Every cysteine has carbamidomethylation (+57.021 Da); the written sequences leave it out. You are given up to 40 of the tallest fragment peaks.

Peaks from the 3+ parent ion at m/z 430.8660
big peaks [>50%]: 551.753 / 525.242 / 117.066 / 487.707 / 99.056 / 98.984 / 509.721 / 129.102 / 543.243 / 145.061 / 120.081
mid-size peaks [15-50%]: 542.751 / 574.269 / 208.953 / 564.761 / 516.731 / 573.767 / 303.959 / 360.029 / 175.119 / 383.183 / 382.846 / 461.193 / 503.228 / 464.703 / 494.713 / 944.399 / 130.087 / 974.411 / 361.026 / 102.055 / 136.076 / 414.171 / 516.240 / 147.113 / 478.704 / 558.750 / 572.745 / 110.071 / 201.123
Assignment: KGMHWTNTCR
Confidence: 40%
Observed mass: 1289.576 Da
Ions assigned:
* 175.12 = y1
* 974.41 = y7
* 487.71 = y7(2+)
* 558.75 = b9(2+)
* 478.70 = y7-18(2+)
* 572.75 = y9-18(2+)
* 110.07 = imm H

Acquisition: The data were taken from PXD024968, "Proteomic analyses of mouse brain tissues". Organism(s): Mus musculus. Digestion was done with trypsin. Acquired on Q Exactive HF with HCD.